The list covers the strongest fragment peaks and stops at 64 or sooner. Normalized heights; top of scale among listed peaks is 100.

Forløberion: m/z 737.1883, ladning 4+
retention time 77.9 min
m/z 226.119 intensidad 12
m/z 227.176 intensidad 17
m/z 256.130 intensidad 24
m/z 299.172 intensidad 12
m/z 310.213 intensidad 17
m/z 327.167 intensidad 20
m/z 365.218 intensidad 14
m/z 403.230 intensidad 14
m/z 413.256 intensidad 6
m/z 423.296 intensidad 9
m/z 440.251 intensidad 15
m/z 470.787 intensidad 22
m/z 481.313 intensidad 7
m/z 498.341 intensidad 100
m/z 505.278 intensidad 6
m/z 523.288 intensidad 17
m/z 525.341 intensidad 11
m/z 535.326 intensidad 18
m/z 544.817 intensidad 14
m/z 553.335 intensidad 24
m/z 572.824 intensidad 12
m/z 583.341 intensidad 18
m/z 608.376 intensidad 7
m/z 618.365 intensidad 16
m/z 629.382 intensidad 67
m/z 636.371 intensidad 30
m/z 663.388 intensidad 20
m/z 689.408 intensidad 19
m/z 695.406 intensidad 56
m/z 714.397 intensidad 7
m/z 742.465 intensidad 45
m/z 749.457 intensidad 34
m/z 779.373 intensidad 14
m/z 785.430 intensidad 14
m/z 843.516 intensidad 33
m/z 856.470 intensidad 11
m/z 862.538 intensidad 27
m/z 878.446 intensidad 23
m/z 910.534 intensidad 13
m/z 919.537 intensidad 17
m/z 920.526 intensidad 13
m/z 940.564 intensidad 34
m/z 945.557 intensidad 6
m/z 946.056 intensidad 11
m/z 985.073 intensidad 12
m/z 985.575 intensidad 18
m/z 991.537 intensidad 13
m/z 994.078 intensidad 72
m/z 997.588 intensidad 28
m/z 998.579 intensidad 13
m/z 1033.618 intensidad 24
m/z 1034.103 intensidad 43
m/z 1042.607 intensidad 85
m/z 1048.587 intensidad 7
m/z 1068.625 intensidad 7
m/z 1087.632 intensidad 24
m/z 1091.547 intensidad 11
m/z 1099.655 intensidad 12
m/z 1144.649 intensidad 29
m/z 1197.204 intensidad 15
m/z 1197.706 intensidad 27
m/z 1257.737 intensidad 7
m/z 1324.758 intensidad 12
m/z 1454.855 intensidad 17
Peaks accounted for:
  498.341 y4
  629.382 y5 +M
  742.465 y6 +I
  843.516 y7 +T
  940.564 y8 +P
  470.787 y8 2+
  997.588 y9 +G
  1068.625 y10 +A
  583.341 y11 2+ +P
  945.557 y18 2+
  994.078 y19 2+ +P
  1042.607 y20 2+ +P
  695.406 y20 3+
  1197.204 y23 2+ +PVL
  227.176 b2 +II
  553.335 b6
  749.457 b8 +PV
  862.538 b9 +L
  481.313 y4-NH3
  413.256 y7-H2O 2+
  985.073 y19-H2O 2+
  985.575 y19-NH3 2+
  1034.103 y20-NH3 2+
  310.213 b3-H2O
  535.326 b6-H2O
  525.341 a6
  226.119 internal-GPA
  256.130 internal-TGP
  327.167 internal-TGPA
  365.218 internal-PAPV
  946.056 y18 2+ 13C
  1197.706 y23 2+ 13C
Rank 1: IITGPAPVLPPAALR[Methyl]TPTPAGPTIMPLIR (prob. 75%); else anything else (prob. 25%)
Precursor neutral mass: 2944.724 Da

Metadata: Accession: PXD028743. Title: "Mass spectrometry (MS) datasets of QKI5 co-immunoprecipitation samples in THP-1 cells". Sample species: Homo sapiens. Conditions of this sample: strain: THP-1; material: nuclear lysate; treatment: anti-QKI5 immunoprecipitation. Proteins were digested with trypsin. Spectra were acquired by HCD fragmentation; the instrument was Q Exactive.